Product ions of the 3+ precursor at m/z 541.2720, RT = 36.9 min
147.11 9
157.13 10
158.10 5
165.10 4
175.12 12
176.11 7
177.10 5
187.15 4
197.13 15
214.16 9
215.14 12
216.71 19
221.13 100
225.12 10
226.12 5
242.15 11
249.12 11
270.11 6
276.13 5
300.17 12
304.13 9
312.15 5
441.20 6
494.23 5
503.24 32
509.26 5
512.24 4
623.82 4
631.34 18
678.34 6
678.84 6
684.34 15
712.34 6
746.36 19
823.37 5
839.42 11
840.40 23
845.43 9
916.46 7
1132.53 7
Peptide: TFQLDTAVDKPC[Carbamidomethyl]AR, probability 99%
Mods: carbamidomethylation on C12; Elemental formula: C69H112N20O23S; Theoretical neutral mass: 1620.7930 Da; Error: +0.7 ppm; Intensity explained: 55%; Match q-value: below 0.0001; Taxon: Bos taurus; Measured neutral mass: 1620.794 Da; Order not fixed by the main ion series: T1-F2, Q3-L4, P11-A13
Peak annotations:
| m/z | ion |
|---|---|
| 175.12 | y1 |
| 503.24 | y4 |
| 631.34 | y5 |
| 746.36 | y6 |
| 845.43 | y7 |
| 916.46 | y8 |
| 509.26 | y9++ |
| 1132.53 | y10 |
| 249.12 | b2 |
| 158.10 | y1-NH3 |
| 678.34 | y12-H2O++ |
| 678.84 | y12-NH3++ |
| 221.13 | a2 |
| 214.16 | internal QL-CO |
| 242.15 | internal QL |
| 276.13 | internal FQ |

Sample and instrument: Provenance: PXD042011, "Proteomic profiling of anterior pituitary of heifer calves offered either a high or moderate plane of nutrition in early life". Sample organism: Bos taurus. Experimental condition: material: anterior pituitary; time: 21 weeks of age. Peptides were produced with trypsin as the protease. MS instrument: Q Exactive HF | fragmentation: HCD.